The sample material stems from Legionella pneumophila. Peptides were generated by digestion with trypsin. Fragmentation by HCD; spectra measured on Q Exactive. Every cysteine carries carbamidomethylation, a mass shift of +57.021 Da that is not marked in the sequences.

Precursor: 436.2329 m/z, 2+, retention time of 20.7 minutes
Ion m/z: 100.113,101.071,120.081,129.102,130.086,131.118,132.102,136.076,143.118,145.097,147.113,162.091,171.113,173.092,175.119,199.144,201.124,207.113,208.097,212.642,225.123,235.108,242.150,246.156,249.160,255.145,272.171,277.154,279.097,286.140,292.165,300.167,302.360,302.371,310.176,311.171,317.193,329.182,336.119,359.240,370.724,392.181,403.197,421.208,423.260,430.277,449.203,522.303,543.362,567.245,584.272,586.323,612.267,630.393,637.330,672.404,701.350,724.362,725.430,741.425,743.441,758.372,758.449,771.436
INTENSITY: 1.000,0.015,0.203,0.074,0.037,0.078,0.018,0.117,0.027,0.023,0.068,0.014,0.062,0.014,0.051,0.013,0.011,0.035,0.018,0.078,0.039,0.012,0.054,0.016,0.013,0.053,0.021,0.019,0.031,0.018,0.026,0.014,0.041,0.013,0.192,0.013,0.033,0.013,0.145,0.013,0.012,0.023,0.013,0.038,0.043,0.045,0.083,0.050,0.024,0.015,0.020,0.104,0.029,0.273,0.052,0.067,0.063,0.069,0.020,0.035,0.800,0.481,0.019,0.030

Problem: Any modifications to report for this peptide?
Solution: Modifications to report: none.

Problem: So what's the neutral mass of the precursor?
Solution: Evaluating 2 × (m/z − 1.00728) gives 870.451 Da.

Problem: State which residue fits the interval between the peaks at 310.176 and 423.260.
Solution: It works out to 113.084, which fits leucine or isoleucine (L/I) (residue mass 113.084).

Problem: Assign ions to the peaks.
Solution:
m/z 147.11: y1
m/z 310.18: y2
m/z 423.26: y3
m/z 586.32: y4
m/z 701.35: y5
m/z 758.37: y6
m/z 171.11: b2
m/z 286.14: b3
m/z 449.20: b4
m/z 129.10: y1-H2O
m/z 130.09: y1-NH3
m/z 292.17: y2-H2O
m/z 143.12: a2
m/z 421.21: a4
m/z 336.12: internal-GDY
m/z 392.18: internal-DYL
m/z 136.08: imm(Y)

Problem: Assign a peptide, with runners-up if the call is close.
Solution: IGDYLYK
Estimated probability: 99%

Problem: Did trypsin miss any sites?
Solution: No site was missed.

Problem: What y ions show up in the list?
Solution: y1, y2, y3, y4, y5 and y6.

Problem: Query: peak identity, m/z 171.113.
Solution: m/z 171.113 is identified as b2, representing the first 2 residues (IG), charge 1+.

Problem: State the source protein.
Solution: Acyl-coenzyme A dehydrogenase (C3928_02155, A0A2S6F714), residues 71 to 77 (not unique: other genes encoding it, 4).